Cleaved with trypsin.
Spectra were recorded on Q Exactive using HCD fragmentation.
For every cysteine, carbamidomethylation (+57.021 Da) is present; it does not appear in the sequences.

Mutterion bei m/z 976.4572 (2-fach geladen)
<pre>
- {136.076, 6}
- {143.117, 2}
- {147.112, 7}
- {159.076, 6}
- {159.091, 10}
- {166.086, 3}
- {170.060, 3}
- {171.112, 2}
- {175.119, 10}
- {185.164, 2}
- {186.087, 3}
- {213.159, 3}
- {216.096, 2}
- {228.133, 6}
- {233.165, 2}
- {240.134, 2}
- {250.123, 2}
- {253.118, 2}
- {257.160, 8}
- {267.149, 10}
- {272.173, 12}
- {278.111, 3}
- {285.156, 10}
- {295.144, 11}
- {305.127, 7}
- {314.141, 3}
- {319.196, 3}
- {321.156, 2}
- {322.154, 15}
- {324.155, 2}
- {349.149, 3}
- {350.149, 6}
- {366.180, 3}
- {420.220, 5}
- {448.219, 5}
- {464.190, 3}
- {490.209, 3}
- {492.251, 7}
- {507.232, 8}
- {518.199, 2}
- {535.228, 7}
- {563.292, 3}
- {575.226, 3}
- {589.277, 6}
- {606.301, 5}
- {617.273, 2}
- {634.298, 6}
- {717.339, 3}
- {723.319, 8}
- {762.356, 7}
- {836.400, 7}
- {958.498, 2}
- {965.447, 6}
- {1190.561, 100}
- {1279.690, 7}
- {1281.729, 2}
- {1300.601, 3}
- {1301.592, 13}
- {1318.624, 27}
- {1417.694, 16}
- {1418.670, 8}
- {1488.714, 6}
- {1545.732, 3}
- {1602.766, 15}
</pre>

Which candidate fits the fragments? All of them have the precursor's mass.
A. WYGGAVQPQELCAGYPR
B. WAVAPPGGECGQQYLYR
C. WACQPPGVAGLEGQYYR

Option A: WYGGAVQPQELCAGYPR.

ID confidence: 99%
What each peak is:
136.076 imm Y
143.117 int. AV-CO
159.091 imm W
171.112 int. AV
175.119 y1+
186.087 int. GGA
228.133 int. VQ
272.173 y2+
278.111 int. YGG
285.156 int. GGAV
322.154 a2+
349.149 int. YGGA
350.149 b2+
464.190 b4+
492.251 y4+
507.232 a5+
535.228 b5+
563.292 y5+
606.301 a6+
634.298 b6+
723.319 y6+
762.356 b7+
836.400 y7+
965.447 y8+
1190.561 y10+
1300.601 y11-H2O+
1301.592 y11-NH3+
1318.624 y11+
1417.694 y12+
1488.714 y13+
1545.732 y14+
1602.766 y15+